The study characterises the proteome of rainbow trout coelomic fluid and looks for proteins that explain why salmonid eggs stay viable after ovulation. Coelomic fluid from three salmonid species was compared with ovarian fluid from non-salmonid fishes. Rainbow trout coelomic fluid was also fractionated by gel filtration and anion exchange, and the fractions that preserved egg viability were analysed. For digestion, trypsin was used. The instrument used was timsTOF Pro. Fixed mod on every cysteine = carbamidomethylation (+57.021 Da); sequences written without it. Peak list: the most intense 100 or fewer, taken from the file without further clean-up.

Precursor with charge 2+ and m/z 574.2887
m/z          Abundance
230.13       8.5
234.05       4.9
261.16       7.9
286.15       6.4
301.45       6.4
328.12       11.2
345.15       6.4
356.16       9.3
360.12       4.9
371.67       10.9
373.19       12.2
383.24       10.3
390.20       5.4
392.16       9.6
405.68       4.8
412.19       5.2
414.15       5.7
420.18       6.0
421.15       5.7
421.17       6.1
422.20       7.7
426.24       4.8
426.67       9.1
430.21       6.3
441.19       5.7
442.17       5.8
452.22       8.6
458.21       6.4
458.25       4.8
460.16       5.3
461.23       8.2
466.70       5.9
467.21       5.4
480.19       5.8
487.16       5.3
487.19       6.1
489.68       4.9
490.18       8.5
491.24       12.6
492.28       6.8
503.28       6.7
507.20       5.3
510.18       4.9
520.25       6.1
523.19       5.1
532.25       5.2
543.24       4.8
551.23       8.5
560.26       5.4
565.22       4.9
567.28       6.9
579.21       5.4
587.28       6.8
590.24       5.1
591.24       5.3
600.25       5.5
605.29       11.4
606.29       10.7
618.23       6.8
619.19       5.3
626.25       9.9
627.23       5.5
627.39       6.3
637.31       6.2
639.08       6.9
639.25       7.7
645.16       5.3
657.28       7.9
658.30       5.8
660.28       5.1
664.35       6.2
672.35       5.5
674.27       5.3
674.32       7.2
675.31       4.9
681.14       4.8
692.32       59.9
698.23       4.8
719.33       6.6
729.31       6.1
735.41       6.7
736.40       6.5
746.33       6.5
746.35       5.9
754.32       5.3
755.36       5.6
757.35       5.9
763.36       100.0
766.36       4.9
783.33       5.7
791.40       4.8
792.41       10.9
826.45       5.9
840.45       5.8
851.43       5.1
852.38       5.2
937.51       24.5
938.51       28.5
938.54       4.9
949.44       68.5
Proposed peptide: VVWASNTENK, 99%
Molecular formula: C50H78N14O17
Calculated mass: 1146.5669 Da
Precursor error: -3.6 ppm
Explained intensity: 32%
Neutral mass: 1146.563 Da
Order not shown by the fragments: N9-K10
Peak annotations: [(261.16, "y2"), (390.20, "y3"), (491.24, "y4"), (605.29, "y5"), (692.32, "y6"), (763.36, "y7"), (949.44, "y8"), (587.28, "y5-18"), (674.32, "y6-18"), (746.33, "y7-17"), (466.70, "y8-17(2+)")]